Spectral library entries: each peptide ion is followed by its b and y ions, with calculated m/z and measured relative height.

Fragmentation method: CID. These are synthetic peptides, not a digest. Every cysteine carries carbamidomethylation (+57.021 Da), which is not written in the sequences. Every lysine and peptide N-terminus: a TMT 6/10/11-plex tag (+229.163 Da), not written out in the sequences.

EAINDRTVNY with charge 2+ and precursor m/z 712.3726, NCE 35
296.124: 4% (y2)
359.213: 19% (b1)
430.250: 15% (b2)
464.756: 15% (b6^2)
497.751: 13% (y8^2)
515.280: 12% (b7^2)
533.270: 2% (y9^2)
543.334: 17% (b3)
564.814: 12% (b8^2)
621.836: 100% (b9^2)
652.341: 72% (y5)
657.377: 11% (b4)
767.368: 3% (y6)
772.404: 80% (b5)
881.411: 14% (y7)
928.505: 1% (b6)
994.495: 20% (y8)
1065.532: 29% (y9)
1128.621: 3% (b8)

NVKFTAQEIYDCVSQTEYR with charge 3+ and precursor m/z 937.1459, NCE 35
338.182: 7% (y2)
344.213: 2% (b1)
400.773: 3% (b3^2)
443.282: 3% (b2)
467.225: 2% (y3)
474.308: 4% (b4^2)
524.831: 12% (b5^2)
560.350: 9% (b6^2)
568.273: 6% (y4)
624.379: 31% (b7^2)
688.901: 100% (b8^2)
696.331: 5% (y5)
745.443: 67% (b9^2)
783.363: 24% (y6)
800.539: 3% (b3)
826.974: 27% (b10^2)
845.872: 1% (y13^2)
881.391: 2% (y14^2)
882.432: 11% (y7)
884.488: 76% (b11^2)
947.608: 2% (b4)
964.503: 9% (b12^2)
1005.449: 2% (y16^2)
1014.037: 8% (b13^2)
1042.462: 36% (y8)
1048.656: 8% (b5)
1057.553: 6% (b14^2)
1119.693: 4% (b6)
1121.583: 8% (b15^2)
1157.489: 25% (y9)
1172.106: 4% (b16^2)
1184.078: 3% (y17^2)
1233.612: 5% (y18^2)
1236.628: 8% (b17^2)
1247.751: 3% (b7)
1318.159: 11% (b18^2)
1320.552: 40% (y10)
1376.794: 4% (b8)
1433.637: 15% (y11)
1489.878: 4% (b9)
1562.679: 6% (y12)
1690.738: 3% (y13)
1761.775: 3% (y14)
1767.968: 1% (b11)
1862.823: 1% (y15)

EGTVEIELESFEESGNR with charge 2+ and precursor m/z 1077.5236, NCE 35
346.183: 2% (y3)
359.213: 20% (b1)
416.234: 16% (b2)
433.215: 22% (y4)
517.282: 40% (b3)
527.725: 4% (y9^2)
562.258: 22% (y5)
584.267: 1% (y10^2)
616.350: 32% (b4)
691.301: 16% (y6)
705.331: 3% (y12^2)
745.393: 100% (b5)
769.852: 8% (y13^2)
819.386: 5% (y14^2)
838.369: 14% (y7)
858.477: 47% (b6)
869.910: 8% (y15^2)
898.421: 3% (y16^2)
925.401: 81% (y8)
987.520: 85% (b7)
1054.444: 44% (y9)
1100.604: 32% (b8)
1167.528: 57% (y10)
1229.646: 63% (b9)
1296.570: 60% (y11)
1316.678: 18% (b10)
1409.654: 50% (y12)
1463.747: 7% (b11)
1538.697: 44% (y13)
1592.789: 19% (b12)
1637.765: 18% (y14)
1721.832: 23% (b13)
1738.813: 8% (y15)
1795.834: 31% (y16)
1808.864: 4% (b14)
1865.885: 2% (b15)
1979.928: 12% (b16)

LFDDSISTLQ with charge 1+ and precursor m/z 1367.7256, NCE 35
490.323: 12% (b2)
605.350: 58% (b3)
648.356: 4% (y6)
720.377: 100% (b4)
763.383: 1% (y7)
807.409: 49% (b5)
920.493: 46% (b6)
1007.525: 22% (b7)
1108.572: 21% (b8)
1221.656: 19% (b9)

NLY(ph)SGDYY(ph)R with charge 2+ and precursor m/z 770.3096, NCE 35
344.213: 16% (b1)
377.134: 1% (y5^2)
418.149: 11% (y2)
457.297: 18% (b2)
581.212: 100% (y3)
598.707: 1% (y8^2)
696.239: 8% (y4)
700.327: 25% (b3)
753.260: 31% (y5)
787.359: 7% (b4)
840.292: 20% (y6)
844.380: 9% (b5)
959.407: 97% (b6)
1083.322: 14% (y7)
1122.471: 16% (b7)
1196.406: 13% (y8)
1365.500: 15% (b8)